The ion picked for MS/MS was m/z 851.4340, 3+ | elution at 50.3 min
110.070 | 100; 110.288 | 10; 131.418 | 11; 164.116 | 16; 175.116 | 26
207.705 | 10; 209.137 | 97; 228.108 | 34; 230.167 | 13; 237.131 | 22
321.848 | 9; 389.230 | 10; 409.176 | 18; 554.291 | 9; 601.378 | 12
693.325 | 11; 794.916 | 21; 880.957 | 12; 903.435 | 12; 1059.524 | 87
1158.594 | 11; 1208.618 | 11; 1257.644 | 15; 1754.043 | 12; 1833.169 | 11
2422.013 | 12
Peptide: HVGDLGNVTAGK[TMT6plex]DGVANVSIEDR 0.90
Formula: C104[13C]4H179N32[15N]O38; Theoretical neutral mass: 2551.3193 Da; Precursor mass error: -15.3 ppm; Share of listed intensity explained: 70%; Bond coverage: 8 of 22; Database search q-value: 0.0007; From protein: Superoxide dismutase [Cu-Zn] (Sod1, P08228); Residues: 81-103
Fragment annotation:
110.070 | 100 = H immonium; 110.288 | 10 = ?; 131.418 | 11 = ?; 164.116 | 16 = ?; 175.116 | 26 = y1
207.705 | 10 = ?; 209.137 | 97 = a2; 228.108 | 34 = ?; 230.167 | 13 = tag ion; 237.131 | 22 = b2
321.848 | 9 = ?; 389.230 | 10 = ?; 409.176 | 18 = b4; 554.291 | 9 = ?; 601.378 | 12 = ?
693.325 | 11 = b7; 794.916 | 21 = y13²⁺; 880.957 | 12 = y15²⁺; 903.435 | 12 = y8; 1059.524 | 87 = y10
1158.594 | 11 = y21²⁺; 1208.618 | 11 = ?; 1257.644 | 15 = ?; 1754.043 | 12 = ?; 1833.169 | 11 = ?
2422.013 | 12 = ?

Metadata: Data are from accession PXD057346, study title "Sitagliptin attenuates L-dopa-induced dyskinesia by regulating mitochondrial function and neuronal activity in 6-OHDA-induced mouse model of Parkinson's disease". The biological source of the sample is Mus musculus. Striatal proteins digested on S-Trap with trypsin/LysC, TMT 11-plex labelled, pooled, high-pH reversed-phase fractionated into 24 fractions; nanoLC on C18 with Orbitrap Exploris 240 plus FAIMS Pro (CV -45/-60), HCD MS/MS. Recorded for this sample: run type: fraction series; material: striatum; mixed conditions: vehicle + L-dopa and sitagliptin + L-dopa; fraction: fraction 09. Proteins were proteolysed with trypsin. Fragment spectra were generated by HCD and measured on Orbitrap Exploris 240.